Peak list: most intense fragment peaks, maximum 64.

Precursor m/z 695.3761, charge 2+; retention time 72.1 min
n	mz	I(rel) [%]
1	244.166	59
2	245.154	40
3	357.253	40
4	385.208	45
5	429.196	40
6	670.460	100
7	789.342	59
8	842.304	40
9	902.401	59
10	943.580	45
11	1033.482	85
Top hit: [Gln->pyro-Glu]-QYATC[Carbamidomethyl]LSLLLPK [0.90]
Molecular formula: C64H104N14O18S | Monoisotopic mass: 1388.7374 Da | Precursor mass error: +0.2 ppm | Backbone bonds with an ion: 4 of 11 | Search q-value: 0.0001 | Protein: Vitamin K-dependent gamma-carboxylase (Ggcx, Q9QYC7) | Protein's organism: Mus musculus | Neutral mass: 1388.738 Da | Order taken from the database: Q1-T4, C5-L6, S7-L9, P11-K12
Ions assigned:
| m/z | ion |
|---|---|
| 244.17 | y2 |
| 357.25 | y3 |
| 670.46 | y6 |
| 943.58 | y8 |
| 1033.48 | b9 |
| 789.34 | b7-H2O |
| 902.40 | b8-H2O |

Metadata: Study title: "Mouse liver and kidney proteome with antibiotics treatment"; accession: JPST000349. The sample comes from Mus musculus. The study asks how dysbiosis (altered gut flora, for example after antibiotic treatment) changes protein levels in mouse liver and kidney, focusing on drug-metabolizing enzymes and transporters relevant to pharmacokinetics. Enzyme: trypsin. Instrument: TripleTOF 5600.